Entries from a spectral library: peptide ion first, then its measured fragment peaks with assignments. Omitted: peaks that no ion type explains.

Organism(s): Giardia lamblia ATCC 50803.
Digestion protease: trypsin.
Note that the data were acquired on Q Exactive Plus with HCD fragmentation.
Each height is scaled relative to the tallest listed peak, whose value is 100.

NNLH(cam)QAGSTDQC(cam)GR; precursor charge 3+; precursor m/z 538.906
129.066 5 internal-AG
171.076 8 internal-ST-H2O
175.119 19 y1
189.087 6 internal-ST
212.066 22 b2-NH3
217.082 7 internal-TD
229.093 26 b2
232.140 37 y2
308.172 26 internal-LH(cam)
323.147 7 internal-H(cam)Q
392.171 63 y3
436.230 4 internal-LH(cam)Q
451.205 5 internal-H(cam)QAG
503.204 32 y4-NH3
520.230 100 y4
531.224 5 y10-H2O++
536.254 7 b4
550.273 5 internal-NLH(cam)Q
618.226 6 y5-NH3
635.256 85 y5
637.266 24 y11++
647.289 7 b5-NH3
664.316 14 b5
693.811 21 y12++
718.324 7 b6-NH3
735.353 15 b6
736.299 50 y6
750.831 6 y13++
775.346 12 b7-NH3
792.374 15 b7
823.331 29 y7
862.383 6 b8-NH3
880.354 31 y8
951.398 18 y9
1062.424 6 y10-NH3
1079.449 21 y10
Estimated confidence: fairly confident, 90%